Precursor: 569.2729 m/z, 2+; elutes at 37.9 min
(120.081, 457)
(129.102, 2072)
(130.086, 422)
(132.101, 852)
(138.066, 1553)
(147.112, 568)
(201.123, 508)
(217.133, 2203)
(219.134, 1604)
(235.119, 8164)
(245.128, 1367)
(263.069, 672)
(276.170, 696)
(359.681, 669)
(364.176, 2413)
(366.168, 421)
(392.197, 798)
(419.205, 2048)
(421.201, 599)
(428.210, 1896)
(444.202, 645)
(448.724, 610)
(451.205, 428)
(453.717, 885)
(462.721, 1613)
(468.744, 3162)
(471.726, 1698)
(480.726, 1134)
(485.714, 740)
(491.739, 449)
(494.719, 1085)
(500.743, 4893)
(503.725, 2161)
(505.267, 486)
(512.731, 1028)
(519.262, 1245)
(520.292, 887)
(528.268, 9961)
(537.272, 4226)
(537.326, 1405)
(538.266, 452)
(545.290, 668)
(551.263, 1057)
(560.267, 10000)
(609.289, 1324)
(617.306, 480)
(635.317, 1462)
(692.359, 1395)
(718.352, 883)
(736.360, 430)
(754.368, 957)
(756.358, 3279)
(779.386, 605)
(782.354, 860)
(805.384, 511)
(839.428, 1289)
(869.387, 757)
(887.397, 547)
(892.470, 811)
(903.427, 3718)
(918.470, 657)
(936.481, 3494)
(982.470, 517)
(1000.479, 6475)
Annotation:
132.101 y1
219.134 y2
366.168 y3
609.289 y5
756.358 y6
903.427 y7
1000.479 y8
500.743 y8^2
235.119 b2
503.725 b8^2
201.123 y2-H2O
545.290 y5-CH4SO
692.359 y6-CH4SO
839.428 y7-CH4SO
936.481 y8-CH4SO
982.470 y8-H2O
468.744 y8-CH4SO^2
491.739 y8-H2O^2
364.176 b3-H2O
754.368 b6-H2O
451.205 b7-H2O^2
494.719 b8-H2O^2
537.272 p-CH4SO^2
560.267 p-H2O^2
217.133 int. PF-CO
245.128 int. PF
263.069 int. DM[Oxidation]
276.170 int. FK
392.197 int. PFF
520.292 int. PFFK
538.266 int. FFKD
635.317 int. PFFKD
782.354 int. PFFKDM[Oxidation]
120.081 imm(F)
Proposed peptide: HPFFKDM[Oxidation]SL
Confidence in the match: 99%
Mass error: -1.1 ppm | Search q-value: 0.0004 | Organism: Homo sapiens | Precursor neutral mass: 1136.531 Da | Order not shown by the fragments: K5-D6

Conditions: The sample is from Homo sapiens. W6/32 immunoprecipitation of MHC class I from CHAPS lysates, TFA elution, split onto C18 Sep-Pak with 5/20/35/50% ACN or sequential elution, C18 desalting; nanoLC (EASY-nLC 1200, C18-AQ, 44 min) on Orbitrap Exploris 480 / Q Exactive, DDA. Experimental condition: strain: LP-1; material: cell line MHC class I immunopeptides; extract: sequential acetonitrile elution (mix). No protease digestion was performed before the peptides were measured. Note that fragmentation was by HCD.